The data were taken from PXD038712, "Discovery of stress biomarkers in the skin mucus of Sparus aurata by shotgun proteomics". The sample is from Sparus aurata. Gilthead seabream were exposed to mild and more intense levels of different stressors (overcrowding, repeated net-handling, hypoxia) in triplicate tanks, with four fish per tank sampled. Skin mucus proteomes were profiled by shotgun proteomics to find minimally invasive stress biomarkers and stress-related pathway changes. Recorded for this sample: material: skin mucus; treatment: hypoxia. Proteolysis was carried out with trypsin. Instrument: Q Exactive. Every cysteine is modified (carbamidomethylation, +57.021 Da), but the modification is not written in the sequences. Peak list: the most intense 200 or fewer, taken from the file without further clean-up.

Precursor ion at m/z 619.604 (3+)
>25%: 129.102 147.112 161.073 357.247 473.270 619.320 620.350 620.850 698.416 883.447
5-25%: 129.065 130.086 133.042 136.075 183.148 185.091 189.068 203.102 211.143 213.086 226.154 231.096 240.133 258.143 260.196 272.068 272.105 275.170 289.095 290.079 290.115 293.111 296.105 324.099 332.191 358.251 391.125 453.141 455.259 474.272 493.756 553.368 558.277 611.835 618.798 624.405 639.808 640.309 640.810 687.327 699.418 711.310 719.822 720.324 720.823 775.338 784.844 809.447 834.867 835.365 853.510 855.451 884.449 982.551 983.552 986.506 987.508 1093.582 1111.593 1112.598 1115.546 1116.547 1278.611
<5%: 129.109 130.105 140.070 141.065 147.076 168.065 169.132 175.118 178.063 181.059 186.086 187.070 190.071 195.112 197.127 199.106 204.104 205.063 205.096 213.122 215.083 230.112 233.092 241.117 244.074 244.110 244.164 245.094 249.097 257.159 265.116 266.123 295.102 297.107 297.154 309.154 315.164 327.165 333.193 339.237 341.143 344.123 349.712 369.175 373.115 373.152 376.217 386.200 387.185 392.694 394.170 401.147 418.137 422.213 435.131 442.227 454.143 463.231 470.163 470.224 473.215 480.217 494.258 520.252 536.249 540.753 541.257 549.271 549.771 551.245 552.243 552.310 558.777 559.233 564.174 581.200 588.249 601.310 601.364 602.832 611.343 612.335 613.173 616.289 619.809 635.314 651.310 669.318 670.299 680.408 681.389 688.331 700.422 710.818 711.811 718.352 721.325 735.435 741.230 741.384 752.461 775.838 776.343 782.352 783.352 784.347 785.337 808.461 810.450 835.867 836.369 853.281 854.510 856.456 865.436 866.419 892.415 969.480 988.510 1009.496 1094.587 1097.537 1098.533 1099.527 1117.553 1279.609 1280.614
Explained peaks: 147.112 y1+ +K, 275.170 y2+ +Q, 376.217 y3+ +T, 473.270 y4+ +P, 601.364 y5+ +K, 698.416 y6+ +P, 349.712 y6++, 986.506 y8+ +CQ, 493.756 y8++, 1115.546 y9+ +E, 558.277 y9++, 1278.611 y10+ +Y, 639.808 y10++, 719.822 y11++ +C, 784.347 y12++ +E, 834.867 y13++ +T, 189.068 b2+ +GM, 290.115 b3+ +T, 129.102 y1-H2O+, 130.086 y1-NH3+, 257.159 y2-H2O+, 258.143 y2-NH3+, 455.259 y4-H2O+, 680.408 y6-H2O+, 681.389 y6-NH3+, 808.461 y7-H2O+, 809.447 y7-NH3+, 969.480 y8-NH3+, 1097.537 y9-H2O+, 549.271 y9-H2O++, 710.818 y11-H2O++, 711.310 y11-NH3++, 775.338 y12-H2O++, 272.105 b3-H2O+, 401.147 b4-H2O+, 853.281 b7-H2O+, 161.073 a2+, 309.154 int. PTQ-H2O, 327.165 int. PTQ, 373.115 int. TEC-H2O, 391.125 int. TEC, 418.137 int. ECQ, 435.131 int. ECY-H2O, 453.141 int. ECY, 552.310 int. PKPTQ, 581.200 int. YECQ, 613.173 int. CYEC, 133.042 C(cam) immonium, 136.075 Y immonium, 130.105 y1-H2O+ isotope, 190.071 b2+ isotope, 454.143 int. ECY isotope, 474.272 y4+ isotope, 494.258 y8++ isotope, 549.771 y9-H2O++ isotope, 558.777 y9++ isotope, 640.309 y10++ isotope, 640.810 y10++ 2nd isotope, 699.418 y6+ isotope, 700.422 y6+ 2nd isotope, 711.811 y11-NH3++ isotope, 720.324 y11++ isotope, 720.823 y11++ 2nd isotope, 721.325 y11++ 3rd isotope, 775.838 y12-H2O++ isotope, 776.343 y12-H2O++ 2nd isotope, 784.844 y12++ isotope, 810.450 y7-NH3+ isotope, 835.365 y13++ isotope, 835.867 y13++ 2nd isotope, 836.369 y13++ 3rd isotope, 987.508 y8+ isotope, 988.510 y8+ 2nd isotope, 1098.533 y9-H2O+ isotope, 1099.527 y9-H2O+ 2nd isotope, 1116.547 y9+ isotope, 1117.553 y9+ 2nd isotope, 1279.609 y10+ isotope, 1280.614 y10+ 2nd isotope
Leading candidate: GMTECYECQPKPTQK, almost certain
PTMs: only the fixed ones
Share of listed intensity explained: 44%
Source protein: SUMO-activating enzyme subunit 2 (UBA2, A0A671UV40)
Residues: 155-169
Protein's organism: Sparus aurata
Order taken from the database: G1-M2, C8-Q9
Probable co-eluting peptide: KEETQAPVPLK (2+, m/z 620.35): 260.196 y2+, 357.247 y3+, 387.185 b3+, 553.368 y5+, 616.289 b5+, 624.405 y6+, 687.327 b6+, 752.461 y7+, 853.510 y8+, 883.447 b8+, 982.551 y9+, 1093.582 b10+, 1111.593 y10+